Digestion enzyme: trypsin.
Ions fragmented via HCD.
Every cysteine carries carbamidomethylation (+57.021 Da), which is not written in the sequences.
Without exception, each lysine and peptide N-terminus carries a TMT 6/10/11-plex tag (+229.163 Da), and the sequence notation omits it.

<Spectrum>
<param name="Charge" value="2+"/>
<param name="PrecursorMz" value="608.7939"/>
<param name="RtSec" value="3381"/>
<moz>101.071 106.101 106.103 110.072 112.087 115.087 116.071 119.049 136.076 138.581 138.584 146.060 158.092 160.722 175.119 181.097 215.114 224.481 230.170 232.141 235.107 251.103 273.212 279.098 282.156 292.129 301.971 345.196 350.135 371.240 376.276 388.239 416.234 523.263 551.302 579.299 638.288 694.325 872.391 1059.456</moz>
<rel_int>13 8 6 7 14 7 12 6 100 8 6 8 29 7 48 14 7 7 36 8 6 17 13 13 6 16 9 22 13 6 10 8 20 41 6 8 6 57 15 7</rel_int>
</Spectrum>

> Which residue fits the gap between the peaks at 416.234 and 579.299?
That is a gap of 163.065, so it matches tyrosine (Y) (residue mass 163.063).

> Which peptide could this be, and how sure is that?
DAYDYQGR
Confidence in the match: 0.98

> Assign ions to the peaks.
101.071,Imm-Q
112.087,Imm-R-NH3
136.076,Imm-Y
158.092,y(1)-NH3
175.119,y(1)
215.114,y(2)-NH3
230.170,whole tag
232.141,y(2)
235.107,internal AY
251.103,internal YD-CO
279.098,internal YD
292.129,internal YQ
345.196,b(1)
350.135,internal AYD
388.239,a(2)
416.234,b(2)
523.263,y(4)
551.302,a(3)
579.299,b(3)
638.288,y(5)
694.325,b(4)
872.391,y(7)

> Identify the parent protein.
Pre-mRNA-processing factor 17 (CDC40, Q9VD52), residues 242 to 249.